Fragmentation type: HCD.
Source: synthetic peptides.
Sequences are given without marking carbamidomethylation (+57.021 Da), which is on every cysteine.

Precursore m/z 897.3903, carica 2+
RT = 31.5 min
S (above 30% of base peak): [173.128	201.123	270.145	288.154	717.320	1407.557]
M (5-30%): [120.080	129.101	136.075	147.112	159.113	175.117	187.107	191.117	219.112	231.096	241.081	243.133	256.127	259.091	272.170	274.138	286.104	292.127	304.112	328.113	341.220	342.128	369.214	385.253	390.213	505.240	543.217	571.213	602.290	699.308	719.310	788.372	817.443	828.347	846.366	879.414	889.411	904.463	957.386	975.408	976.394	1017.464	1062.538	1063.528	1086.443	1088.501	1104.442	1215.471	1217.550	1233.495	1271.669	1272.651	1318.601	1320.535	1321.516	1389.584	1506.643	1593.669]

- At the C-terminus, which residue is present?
  Lysine, K.

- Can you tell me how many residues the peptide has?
  16 residues long.

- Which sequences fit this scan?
  1. SLSVSSEEEEPDDGWK: 0.99

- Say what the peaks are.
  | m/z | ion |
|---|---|
| 717.320 | y6 |
| 270.145 | b3-H2O |
| 173.128 | a2 |
| 201.123 | b2 |
| 1407.557 | y12 |
| 288.154 | b3 |
| 390.213 | y3 |
| 1320.535 | y11 |
| 1104.442 | y9 |
| 846.366 | y7 |
| 505.240 | y4 |
| 187.107 | int SV |
| 369.214 | b4-H2O |
| 159.113 | int SV-CO |
| 1233.495 | y10 |
| 259.091 | int EE |
| 147.112 | y1 |
| 975.408 | y8 |
| 129.101 | y1-H2O |
| 1086.443 | y9-H2O |
| 241.081 | int EE-H2O |
| 274.138 | int SVS |
| 828.347 | y7-H2O |
| 699.308 | y6-H2O |
| 1593.669 | y14 |
| 231.096 | int EE-CO |
| 256.127 | int SVS-H2O |
| 1506.643 | y13 |
| 328.113 | int PDD |
| 342.128 | int EPD |
| 571.213 | int PDDGW |
| 957.386 | y8-H2O |
| 304.112 | int SSE |
| 286.104 | int SSE-H2O |
| 1215.471 | y10-H2O |

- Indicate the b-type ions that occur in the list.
  b2 and b3.